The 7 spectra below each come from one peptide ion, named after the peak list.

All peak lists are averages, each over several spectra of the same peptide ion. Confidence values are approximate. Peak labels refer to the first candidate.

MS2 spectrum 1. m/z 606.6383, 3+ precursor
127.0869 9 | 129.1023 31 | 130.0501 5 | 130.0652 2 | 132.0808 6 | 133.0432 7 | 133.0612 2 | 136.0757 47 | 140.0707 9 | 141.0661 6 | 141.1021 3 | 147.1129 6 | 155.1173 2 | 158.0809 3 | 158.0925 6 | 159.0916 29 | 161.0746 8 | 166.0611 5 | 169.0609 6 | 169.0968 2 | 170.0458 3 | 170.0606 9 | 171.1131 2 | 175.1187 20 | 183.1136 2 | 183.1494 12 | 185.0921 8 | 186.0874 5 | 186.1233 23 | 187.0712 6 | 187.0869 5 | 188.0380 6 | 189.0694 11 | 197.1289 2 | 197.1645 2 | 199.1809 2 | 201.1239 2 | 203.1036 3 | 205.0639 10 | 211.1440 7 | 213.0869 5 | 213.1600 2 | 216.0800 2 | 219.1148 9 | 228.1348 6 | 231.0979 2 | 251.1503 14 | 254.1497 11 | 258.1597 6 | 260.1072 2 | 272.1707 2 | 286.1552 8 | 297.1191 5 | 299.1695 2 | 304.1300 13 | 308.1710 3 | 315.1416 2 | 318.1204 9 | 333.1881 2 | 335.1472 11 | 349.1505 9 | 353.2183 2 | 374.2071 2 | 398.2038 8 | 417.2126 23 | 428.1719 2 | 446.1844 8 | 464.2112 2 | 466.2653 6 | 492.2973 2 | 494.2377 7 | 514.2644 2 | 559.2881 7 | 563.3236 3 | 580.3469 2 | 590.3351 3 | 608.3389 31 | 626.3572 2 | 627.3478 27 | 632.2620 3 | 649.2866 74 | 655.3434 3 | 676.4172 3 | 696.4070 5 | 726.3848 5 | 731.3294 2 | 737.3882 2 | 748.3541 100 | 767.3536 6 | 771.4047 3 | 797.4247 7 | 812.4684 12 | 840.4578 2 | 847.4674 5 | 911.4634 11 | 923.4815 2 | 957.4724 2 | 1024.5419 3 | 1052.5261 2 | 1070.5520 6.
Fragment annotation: 175.1187 y1 +R; 335.1472 y2 +C(+57.02); 649.2866 y4 +WQ; 748.3541 y5 +V; 213.0869 b2 +E(-18.01)T; 398.2038 b4 +GK; 608.3389 b6 +PI; 771.4047 b7 +Y; 957.4724 b9 +N(+0.98)A; 1070.5520 b10 +I; 158.0925 y1-NH3; 318.1204 y2-NH3; 446.1844 y3-NH3; 632.2620 y4-NH3; 731.3294 y5-NH3; 590.3351 b6-H2O; 185.0921 a2; 580.3469 a6; 183.1494 internal PI-CO; 186.1233 internal GK; 187.0712 internal N(+0.98)A; 211.1440 internal PI; 213.1600 internal IV; 258.1597 internal VW-CO; 286.1552 internal VW; 315.1416 internal WQ; 374.2071 internal PIY; 133.0432 C(cam) immonium; 136.0757 Y immonium; 159.0916 W immonium
Likeliest peptide: E(-18.01)TGKPIYN(+0.98)AIVWQC(+57.02)R
Conf.: 99%
Protein match: Glycerol kinase (glpK, P0A6F3)
Order not fixed by the main ion series: E1-T2, G3-K4, P5-I6, N8-A9, W12-Q13

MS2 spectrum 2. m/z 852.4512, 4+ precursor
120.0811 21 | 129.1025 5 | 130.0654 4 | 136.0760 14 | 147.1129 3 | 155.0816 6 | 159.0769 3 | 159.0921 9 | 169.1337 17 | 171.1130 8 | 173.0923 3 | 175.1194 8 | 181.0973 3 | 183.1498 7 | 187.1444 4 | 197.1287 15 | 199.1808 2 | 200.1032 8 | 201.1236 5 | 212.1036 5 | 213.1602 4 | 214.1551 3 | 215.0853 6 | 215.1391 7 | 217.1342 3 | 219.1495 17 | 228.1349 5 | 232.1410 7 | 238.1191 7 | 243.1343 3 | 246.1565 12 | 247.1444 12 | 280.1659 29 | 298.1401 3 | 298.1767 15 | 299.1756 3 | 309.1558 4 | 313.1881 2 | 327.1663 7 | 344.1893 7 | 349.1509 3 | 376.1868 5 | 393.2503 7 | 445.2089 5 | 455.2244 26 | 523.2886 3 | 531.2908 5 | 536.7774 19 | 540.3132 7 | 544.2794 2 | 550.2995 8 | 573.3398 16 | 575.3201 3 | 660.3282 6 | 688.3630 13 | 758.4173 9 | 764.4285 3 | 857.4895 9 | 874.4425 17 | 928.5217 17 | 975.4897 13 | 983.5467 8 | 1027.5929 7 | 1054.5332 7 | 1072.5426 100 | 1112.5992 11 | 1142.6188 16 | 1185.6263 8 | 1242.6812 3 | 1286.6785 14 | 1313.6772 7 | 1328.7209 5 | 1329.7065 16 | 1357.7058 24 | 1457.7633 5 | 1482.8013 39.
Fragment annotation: 175.1194 y1 +R; 232.1410 y2 +G; 573.3398 y5 +EVI; 688.3630 y6 +D; 874.4425 y7 +W; 975.4897 y8 +T; 1072.5426 y9 +P; 536.7774 y9^2; 1185.6263 y10 +L; 1286.6785 y11 +T; 1482.8013 y13 +PV; 660.3282 b6; 983.5467 b9 +PLL; 1112.5992 b10 +E; 1357.7058 b13 +SGT; 1054.5332 y9-H2O; 1329.7065 a13; 155.0816 internal PG; 159.0769 internal GT; 169.1337 internal PV-CO; 171.1130 internal IG; 173.0923 internal TA; 187.1444 internal TL-CO; 197.1287 internal PV; 200.1032 internal AQ; 201.1236 internal VT; 213.1602 internal VI; 215.1391 internal TL; 243.1343 internal LE; 280.1659 internal PVT-H2O; 298.1767 internal PVT; 313.1881 internal AQI; 327.1663 internal PGTA; 455.2244 internal PGTAQ; 120.0811 F immonium; 159.0921 W immonium; 299.1756 internal PVT M+1
Likeliest peptide: GAMPFRPLLESGTPGTAQIPVTLPTWDEVIGR
Conf.: 90%
Order not fixed by the main ion series: G1-R6, P7-L9, S11-T13, P14-I19, P20-V21, E28-I30

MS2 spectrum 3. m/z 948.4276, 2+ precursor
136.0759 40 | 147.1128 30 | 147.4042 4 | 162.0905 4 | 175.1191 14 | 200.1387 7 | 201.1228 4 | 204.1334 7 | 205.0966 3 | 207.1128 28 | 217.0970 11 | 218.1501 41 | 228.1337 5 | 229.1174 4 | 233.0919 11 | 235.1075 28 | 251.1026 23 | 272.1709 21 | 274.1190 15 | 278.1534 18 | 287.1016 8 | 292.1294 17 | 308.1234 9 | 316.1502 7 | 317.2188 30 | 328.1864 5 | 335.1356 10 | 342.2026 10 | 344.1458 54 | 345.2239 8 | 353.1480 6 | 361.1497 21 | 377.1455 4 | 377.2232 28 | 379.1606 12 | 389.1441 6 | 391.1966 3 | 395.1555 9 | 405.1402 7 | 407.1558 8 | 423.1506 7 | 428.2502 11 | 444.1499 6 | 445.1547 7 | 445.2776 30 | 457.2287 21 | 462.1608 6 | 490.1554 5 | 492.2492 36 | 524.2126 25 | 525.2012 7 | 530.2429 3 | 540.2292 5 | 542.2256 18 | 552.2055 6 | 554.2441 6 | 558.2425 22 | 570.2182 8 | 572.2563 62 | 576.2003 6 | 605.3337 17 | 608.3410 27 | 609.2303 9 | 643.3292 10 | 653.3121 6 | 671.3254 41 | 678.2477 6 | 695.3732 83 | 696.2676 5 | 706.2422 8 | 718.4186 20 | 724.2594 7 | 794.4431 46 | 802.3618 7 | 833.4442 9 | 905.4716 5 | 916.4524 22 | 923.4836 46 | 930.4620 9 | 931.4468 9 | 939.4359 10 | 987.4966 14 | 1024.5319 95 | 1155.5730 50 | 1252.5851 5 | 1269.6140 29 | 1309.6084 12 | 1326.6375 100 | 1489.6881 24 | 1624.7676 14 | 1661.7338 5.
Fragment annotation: 147.1128 y1 +K; 218.1501 y2 +A; 317.2188 y3 +V; 445.2776 y4 +Q; 608.3410 y5 +Y; 695.3732 y6 +S; 794.4431 y7 +V; 923.4836 y8 +E; 1024.5319 y9 +T; 1155.5730 y10 +M; 1269.6140 y11 +N; 1326.6375 y12 +G; 1489.6881 y13 +Y; 235.1075 b2 +FS; 292.1294 b3 +G; 407.1558 b4 +N(+0.98); 570.2182 b5 +Y; 200.1387 y2-H2O; 201.1228 y2-NH3; 428.2502 y4-NH3; 905.4716 y8-H2O; 1252.5851 y11-NH3; 1309.6084 y12-NH3; 217.0970 b2-H2O; 274.1190 b3-H2O; 389.1441 b4-H2O; 552.2055 b5-H2O; 609.2303 b6-H2O; 724.2594 b7-NH3; 207.1128 a2; 379.1606 a4; 542.2256 a5; 205.0966 internal MT-CO; 228.1337 internal QV; 229.1174 internal EV; 233.0919 internal MT; 251.1026 internal SY; 316.1502 internal EVS; 335.1356 internal YGN; 391.1966 internal YQV; 423.1506 internal SGN(+0.98)Y; 136.0759 Y immonium
Likeliest peptide: FSGN(+0.98)YGNMTEVSYQVAK
Conf.: 99%
Protein match: Protein YdgH (ydgH, P76177)
Order not fixed by the main ion series: F1-S2

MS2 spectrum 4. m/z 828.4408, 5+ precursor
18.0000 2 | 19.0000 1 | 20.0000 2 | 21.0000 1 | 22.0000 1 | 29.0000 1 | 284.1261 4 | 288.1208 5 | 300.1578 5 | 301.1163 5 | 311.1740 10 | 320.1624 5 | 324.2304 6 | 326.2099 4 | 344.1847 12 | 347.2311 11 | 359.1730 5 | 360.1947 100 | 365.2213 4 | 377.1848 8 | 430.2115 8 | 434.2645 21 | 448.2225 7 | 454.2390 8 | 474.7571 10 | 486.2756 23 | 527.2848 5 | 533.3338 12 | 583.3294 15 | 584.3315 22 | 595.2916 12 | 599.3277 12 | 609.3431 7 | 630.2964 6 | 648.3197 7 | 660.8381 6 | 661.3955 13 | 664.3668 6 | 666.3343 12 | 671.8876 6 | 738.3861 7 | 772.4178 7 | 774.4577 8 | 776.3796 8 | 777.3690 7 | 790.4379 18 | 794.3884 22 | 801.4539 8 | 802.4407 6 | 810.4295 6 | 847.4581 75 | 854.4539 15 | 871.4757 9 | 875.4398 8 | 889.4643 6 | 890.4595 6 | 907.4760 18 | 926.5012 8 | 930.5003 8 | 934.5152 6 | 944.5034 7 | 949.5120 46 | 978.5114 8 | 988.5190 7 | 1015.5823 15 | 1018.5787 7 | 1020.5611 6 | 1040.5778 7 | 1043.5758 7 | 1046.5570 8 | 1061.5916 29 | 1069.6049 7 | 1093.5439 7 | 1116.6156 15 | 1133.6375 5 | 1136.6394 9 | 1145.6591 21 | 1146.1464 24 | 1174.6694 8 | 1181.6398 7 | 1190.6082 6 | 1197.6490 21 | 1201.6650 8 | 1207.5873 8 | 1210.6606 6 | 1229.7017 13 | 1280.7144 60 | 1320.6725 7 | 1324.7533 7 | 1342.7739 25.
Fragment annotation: 347.2311 y3 +SLK; 434.2645 y4 +S; 533.3338 y5 +V; 661.3955 y6 +Q; 790.4379 y7 +E; 847.4581 y8 +G; 474.7571 y9^2 +T; 1061.5916 y10 +L; 1174.6694 y11 +L; 1342.7739 y13 +PA; 671.8876 y13^2; 1040.5778 y19^2; 377.1848 b3 +FQT; 448.2225 b4 +A; 595.2916 b5 +F; 666.3343 b6 +A; 794.3884 b7 +Q; 907.4760 b8 +L; 978.5114 b9 +A; 1093.5439 b10 +D; 1207.5873 b11 +N; 1320.6725 b12 +L; 930.5003 y9-H2O; 1043.5758 y10-H2O; 1324.7533 y13-H2O; 1136.6394 y21-H2O^2; 1201.6650 y22-NH3^2; 359.1730 b3-H2O; 430.2115 b4-H2O; 648.3197 b6-H2O; 776.3796 b7-H2O; 777.3690 b7-NH3; 889.4643 b8-H2O; 288.1208 internal TGE; 300.1578 internal LAD; 301.1163 internal ADN; 320.1624 internal TAF; 324.2304 internal PIL; 890.4595 b8-H2O M+1
Likeliest peptide: FQTAFAQLADNLQSALEPILADKYFPALLTGEQVSSLK
Conf.: 99%
Protein match: Cytidine deaminase (cdd, P0ABF6)
Order not fixed by the main ion series: F1-T3, Q13-I19, L20-F25, P26-A27, S36-K38

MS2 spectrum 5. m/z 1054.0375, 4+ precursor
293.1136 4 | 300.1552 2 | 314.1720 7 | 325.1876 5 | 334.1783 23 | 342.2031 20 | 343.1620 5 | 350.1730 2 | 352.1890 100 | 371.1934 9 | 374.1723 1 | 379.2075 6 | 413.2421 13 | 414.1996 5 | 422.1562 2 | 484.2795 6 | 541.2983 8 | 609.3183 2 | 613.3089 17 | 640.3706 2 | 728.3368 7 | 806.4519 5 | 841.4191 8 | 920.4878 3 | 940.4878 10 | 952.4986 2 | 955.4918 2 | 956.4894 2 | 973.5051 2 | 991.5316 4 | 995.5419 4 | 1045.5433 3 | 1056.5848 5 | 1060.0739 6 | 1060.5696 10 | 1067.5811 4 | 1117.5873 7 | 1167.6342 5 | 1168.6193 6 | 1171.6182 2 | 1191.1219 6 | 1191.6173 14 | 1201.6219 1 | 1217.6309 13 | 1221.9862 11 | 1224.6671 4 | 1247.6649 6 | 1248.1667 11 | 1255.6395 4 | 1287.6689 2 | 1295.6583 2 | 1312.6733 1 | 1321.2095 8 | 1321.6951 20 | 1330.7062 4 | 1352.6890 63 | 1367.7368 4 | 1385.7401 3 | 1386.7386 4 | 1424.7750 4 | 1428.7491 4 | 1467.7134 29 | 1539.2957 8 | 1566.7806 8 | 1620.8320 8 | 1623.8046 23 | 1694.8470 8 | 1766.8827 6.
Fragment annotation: 379.2075 y3 +GFR; 806.4519 y7; 920.4878 y8 +N; 991.5316 y9 +A; 1217.6309 y11 +PE; 609.3183 y11^2; 1330.7062 y12 +L; 995.5419 y17^2; 1060.0739 y18^2 +E; 1117.5873 y19^2 +D; 1191.1219 y20^2 +F; 1247.6649 y21^2 +L; 1321.2095 y22^2 +F; 1428.7491 y24^2 +SK; 1221.9862 y31^3; 293.1136 b2 +EY; 422.1562 b3 +E; 973.5051 y9-H2O; 1312.6733 y12-H2O; 956.4894 b8-H2O; 1060.5696 y18^2 M+1; 1191.6173 y20^2 M+1; 1248.1667 y21^2 M+1; 1321.6951 y22^2 M+1
Likeliest peptide: EYEKPLN(+0.98)VYGYSKFLFDEYVRQILPEANSQIVGFR
Conf.: 95%
Protein match: ADP-L-glycero-D-manno-heptose-6-epimerase (hldD, P67910)
Order not fixed by the main ion series: E1-Y2, P5-Y11, S12-K13, Y19-I23, P25-E26, S29-V32, G33-R35

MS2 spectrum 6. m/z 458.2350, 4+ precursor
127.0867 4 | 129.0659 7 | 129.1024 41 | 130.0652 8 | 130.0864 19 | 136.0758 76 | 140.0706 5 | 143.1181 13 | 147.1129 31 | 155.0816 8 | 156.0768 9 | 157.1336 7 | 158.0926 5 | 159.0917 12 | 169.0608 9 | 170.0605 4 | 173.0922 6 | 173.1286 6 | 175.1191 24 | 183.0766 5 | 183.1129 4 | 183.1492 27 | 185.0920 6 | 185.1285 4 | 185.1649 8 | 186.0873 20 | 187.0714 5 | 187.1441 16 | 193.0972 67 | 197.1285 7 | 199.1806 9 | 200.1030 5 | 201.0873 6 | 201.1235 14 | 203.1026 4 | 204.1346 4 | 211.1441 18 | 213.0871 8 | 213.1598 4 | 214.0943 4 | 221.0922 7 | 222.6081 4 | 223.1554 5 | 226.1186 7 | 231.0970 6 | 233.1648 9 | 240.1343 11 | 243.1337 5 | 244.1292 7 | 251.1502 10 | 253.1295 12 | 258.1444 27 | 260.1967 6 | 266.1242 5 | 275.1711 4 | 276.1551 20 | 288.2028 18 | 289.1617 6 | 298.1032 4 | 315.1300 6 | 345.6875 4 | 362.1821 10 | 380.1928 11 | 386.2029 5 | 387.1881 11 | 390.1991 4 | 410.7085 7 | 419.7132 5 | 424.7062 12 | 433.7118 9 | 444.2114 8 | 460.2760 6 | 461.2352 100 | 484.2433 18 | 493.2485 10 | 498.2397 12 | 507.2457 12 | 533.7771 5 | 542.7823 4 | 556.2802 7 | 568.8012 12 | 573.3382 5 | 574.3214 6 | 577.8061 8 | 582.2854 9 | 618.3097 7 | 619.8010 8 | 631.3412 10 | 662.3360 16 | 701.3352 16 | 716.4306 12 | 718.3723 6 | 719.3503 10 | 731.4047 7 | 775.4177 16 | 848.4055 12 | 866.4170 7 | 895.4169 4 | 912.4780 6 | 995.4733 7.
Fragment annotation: 147.1129 y1 +K; 276.1551 y2 +E; 461.2352 y4 +GQ; 574.3214 y5 +I; 631.3412 y6 +G; 718.3723 y7 +S; 231.0970 b2 +ET; 582.2854 b5 +ITH; 719.3503 b6 +H; 866.4170 b7 +F; 433.7118 b7^2; 507.2457 b8^2 +F; 129.1024 y1-H2O; 130.0864 y1-NH3; 258.1444 y2-H2O; 386.2029 y3-H2O; 387.1881 y3-NH3; 444.2114 y4-NH3; 222.6081 y4-NH3^2; 213.0871 b2-H2O; 701.3352 b6-H2O; 848.4055 b7-H2O; 424.7062 b7-H2O^2; 995.4733 b8-H2O; 498.2397 b8-H2O^2; 619.8010 b11-H2O^2; 203.1026 a2; 226.1186 internal VSG-H2O; 244.1292 internal VSG; 315.1300 internal GQE
Likeliest peptide: ETITHHFFVSGIGQEK
Conf.: 99%
Order not fixed by the main ion series: E1-T2, I3-H5, G13-Q14

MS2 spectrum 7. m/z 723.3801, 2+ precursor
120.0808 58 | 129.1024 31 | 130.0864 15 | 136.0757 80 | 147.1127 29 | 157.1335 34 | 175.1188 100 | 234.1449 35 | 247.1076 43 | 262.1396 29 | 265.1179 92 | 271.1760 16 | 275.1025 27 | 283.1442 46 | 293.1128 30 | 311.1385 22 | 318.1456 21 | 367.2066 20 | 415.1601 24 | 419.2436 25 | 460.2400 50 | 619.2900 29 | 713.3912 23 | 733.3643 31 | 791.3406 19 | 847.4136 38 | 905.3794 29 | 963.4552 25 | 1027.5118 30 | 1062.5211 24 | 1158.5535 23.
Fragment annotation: 175.1188 y1 +R; 419.2436 y3 +MI; 733.3643 y6 +QGE; 963.4552 y8 +TE; 1062.5211 y9 +V; 713.3912 b7; 1027.5118 b10 +QGE; 1158.5535 b11 +M; 271.1760 y2-NH3; 367.2066 b4-NH3
Likeliest peptide: GGLRVTEQGEMIR
Conf.: 99%
Protein match: Phosphoenolpyruvate carboxylase (ppc, P00864)
Order not fixed by the main ion series: G1-R4, T6-E7, Q8-E10

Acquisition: Species sampled: Escherichia coli. Dissociation method: HCD.